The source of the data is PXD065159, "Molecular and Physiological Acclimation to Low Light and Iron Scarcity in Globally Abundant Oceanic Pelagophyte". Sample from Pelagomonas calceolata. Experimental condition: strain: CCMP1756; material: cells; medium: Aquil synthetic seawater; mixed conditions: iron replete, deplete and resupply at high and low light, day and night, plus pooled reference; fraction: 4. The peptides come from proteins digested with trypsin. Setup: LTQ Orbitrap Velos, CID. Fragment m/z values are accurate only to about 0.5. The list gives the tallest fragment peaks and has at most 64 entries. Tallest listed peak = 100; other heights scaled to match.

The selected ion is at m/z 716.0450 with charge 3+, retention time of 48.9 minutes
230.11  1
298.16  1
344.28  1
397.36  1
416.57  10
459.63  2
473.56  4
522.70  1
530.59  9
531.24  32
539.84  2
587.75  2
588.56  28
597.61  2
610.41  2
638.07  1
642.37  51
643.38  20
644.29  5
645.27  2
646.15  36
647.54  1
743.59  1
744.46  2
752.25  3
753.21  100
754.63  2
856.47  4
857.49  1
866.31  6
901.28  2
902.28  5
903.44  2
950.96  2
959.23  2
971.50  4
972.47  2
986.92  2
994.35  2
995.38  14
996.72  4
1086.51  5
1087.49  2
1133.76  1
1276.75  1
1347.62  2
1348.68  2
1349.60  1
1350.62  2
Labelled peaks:
y6+: 642.37
y8+: 856.47
y9+: 971.50
y10+: 1086.51
y14++: 902.28
b3++: 416.57
b4++: 473.56
b5++: 531.24
b6++: 588.56
b7++: 646.15
b9++: 753.21
b13++: 950.96
y6+ isotope: 643.38
y8+ isotope: 857.49
y9+ isotope: 972.47
y10+ isotope: 1087.49
Putative IDs:
- [TMT6plex]-NMK[TMT6plex]LDDDVDPEAVAR (very strong, 99%)
Elemental formula: C85[13C]8H154N22[15N]2O31S
Calculated monoisotopic mass: 2145.1142 Da
Matched intensity: 78%
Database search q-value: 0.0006